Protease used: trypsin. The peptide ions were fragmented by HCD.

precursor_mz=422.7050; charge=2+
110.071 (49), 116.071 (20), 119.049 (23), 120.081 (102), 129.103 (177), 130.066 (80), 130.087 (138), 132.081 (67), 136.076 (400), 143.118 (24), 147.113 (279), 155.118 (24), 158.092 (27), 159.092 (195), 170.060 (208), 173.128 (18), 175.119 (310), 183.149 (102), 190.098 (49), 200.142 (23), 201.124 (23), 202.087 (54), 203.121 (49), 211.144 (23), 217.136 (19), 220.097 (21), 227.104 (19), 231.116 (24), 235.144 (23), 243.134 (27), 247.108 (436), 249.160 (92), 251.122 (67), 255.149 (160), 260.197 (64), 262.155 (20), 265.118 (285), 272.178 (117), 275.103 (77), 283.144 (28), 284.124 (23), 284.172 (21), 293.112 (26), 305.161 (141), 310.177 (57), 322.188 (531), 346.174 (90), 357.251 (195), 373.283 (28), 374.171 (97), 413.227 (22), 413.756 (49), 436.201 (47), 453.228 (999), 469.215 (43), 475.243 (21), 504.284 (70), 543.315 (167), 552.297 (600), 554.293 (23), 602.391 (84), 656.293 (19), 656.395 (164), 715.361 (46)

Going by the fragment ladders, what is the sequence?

The 2+ precursor ion, m/z 422.7050, has neutral mass 843.395 Da.

The y ladder begins at 19.018 (water plus a proton) and is read from the C-terminus:
y1 175.119: +156.101 = R
y2 322.188: +147.069 = F
y3 453.228: +131.040 = M
y4 552.297: +99.069 = V
y5 715.361: +163.064 = Y
The last y ion falls 129.04 short of MH+, which corresponds to E

The spectrum matches EYVMFR, whose calculated mass is 843.395 Da.

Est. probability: 0.99
Ions assigned: 175.119 y1, 322.188 y2, 453.228 y3, 552.297 y4, 715.361 y5, 293.112 b2, 158.092 y1-NH3, 305.161 y2-NH3, 436.201 y3-NH3, 275.103 b2-H2O, 374.171 b3-H2O, 265.118 a2, 203.121 internal VM-CO, 231.116 internal VM, 120.081 Imm-F, 136.076 Imm-Y